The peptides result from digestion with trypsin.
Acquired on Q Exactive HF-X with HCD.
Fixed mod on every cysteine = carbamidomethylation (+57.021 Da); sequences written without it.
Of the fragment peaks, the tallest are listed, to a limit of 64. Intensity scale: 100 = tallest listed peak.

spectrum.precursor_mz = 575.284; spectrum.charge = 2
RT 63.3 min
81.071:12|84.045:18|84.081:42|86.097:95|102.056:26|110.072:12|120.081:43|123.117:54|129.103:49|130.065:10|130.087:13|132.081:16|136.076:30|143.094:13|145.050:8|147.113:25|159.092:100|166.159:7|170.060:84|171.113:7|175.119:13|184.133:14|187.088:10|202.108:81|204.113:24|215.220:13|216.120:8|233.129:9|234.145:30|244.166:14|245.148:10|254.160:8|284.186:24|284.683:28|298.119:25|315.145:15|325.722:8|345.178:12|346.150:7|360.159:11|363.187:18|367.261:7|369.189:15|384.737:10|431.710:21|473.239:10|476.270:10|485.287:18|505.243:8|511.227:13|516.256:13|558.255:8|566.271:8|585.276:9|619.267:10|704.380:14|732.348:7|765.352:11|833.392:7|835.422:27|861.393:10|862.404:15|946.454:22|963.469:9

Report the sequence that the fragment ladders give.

From precursor m/z 575.284 and charge 2+, the neutral mass comes to 1148.553 Da.

y ladder from the C-terminus, baseline water + proton = 19.018:
y1 147.113: +128.095 = K
y2 234.145: +87.032 = S
y3 363.187: +129.042 = E
y4 476.270: +113.083 = L/I
y6 704.380: +228.110 = possibly D + L/I, or E + V, or M + P (order not shown)
y7 835.422: +131.042 = M
y8 963.469: +128.047 = Q
Gap between the last y ion and the whole peptide (MH+): 186.09 = W

Reading, N- to C-terminus: WQM<gap 228.110>LESK (unresolved stretches are given as masses). Any L could be I.

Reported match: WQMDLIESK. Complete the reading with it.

DL accounts for the 228.110 gap (calc. 228.111).
Its calculated mass is 1148.554 Da, and the precursor gives 1148.553.

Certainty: firm
Fragment assignments:
147.113 y1+
234.145 y2+
363.187 y3+
476.270 y4+
704.380 y6+
835.422 y7+
963.469 y8+
315.145 b2+
129.103 y1-H2O+
130.087 y1-NH3+
345.178 y3-H2O+
946.454 y8-NH3+
473.239 y8-H2O++
298.119 b2-NH3+
566.271 precursor-H2O++
360.159 internal-MDL
84.045 imm E-H2O
84.081 imm K-NH3
86.097 imm L/I
102.056 imm E
159.092 imm W